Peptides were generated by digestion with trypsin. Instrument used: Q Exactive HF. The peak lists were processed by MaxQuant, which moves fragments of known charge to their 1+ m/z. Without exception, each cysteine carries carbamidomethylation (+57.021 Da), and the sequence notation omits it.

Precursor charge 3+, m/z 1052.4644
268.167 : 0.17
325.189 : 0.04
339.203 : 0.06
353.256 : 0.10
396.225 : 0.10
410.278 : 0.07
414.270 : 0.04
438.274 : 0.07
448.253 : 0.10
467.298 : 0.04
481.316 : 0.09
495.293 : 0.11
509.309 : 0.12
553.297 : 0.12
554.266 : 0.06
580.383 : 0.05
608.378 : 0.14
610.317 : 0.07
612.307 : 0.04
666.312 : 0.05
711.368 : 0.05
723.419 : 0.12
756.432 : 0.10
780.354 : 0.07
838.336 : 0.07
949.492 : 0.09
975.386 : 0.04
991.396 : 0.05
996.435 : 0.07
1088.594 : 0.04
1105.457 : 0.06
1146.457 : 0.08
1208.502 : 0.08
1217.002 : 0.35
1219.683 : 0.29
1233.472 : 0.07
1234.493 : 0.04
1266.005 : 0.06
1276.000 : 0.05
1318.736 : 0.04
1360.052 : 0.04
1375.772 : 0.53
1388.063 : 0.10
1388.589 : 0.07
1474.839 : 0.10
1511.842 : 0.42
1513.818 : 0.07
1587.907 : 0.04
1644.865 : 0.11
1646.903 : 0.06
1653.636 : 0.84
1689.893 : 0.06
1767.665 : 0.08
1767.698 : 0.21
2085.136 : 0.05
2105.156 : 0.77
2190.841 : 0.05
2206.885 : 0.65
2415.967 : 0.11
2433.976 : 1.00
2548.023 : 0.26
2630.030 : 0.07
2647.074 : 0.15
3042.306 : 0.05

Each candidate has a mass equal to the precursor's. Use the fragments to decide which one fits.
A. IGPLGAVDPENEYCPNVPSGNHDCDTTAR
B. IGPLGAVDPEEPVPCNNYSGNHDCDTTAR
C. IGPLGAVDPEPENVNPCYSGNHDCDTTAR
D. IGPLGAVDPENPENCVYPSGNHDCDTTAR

Answer: C
Ion types: b and y; matched: 16 for A, 16 for B, 18 for C and 16 for D.

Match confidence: confident, 99%
Fragment matches:
1653.636  y14
2206.885  y19
1217.002  y21^2
2548.023  y22
268.167  b3
2647.074  y23
608.378  b7
509.309  b6
553.297  int(PLGAVD)
2415.967  y21-17
448.253  y4
1388.063  y25^2
481.316  a6
949.492  b10
1208.502  y21-17^2
1767.665  y15
1146.457  y10
438.274  b5
410.278  a5
2630.030  y23-17
1233.472  y11
838.336  y7
1266.005  y22-17^2
339.203  int(PLGA)
3042.306  y28
666.312  int(PEPENV)
580.383  a7
975.386  y8
325.189  int(GPLG)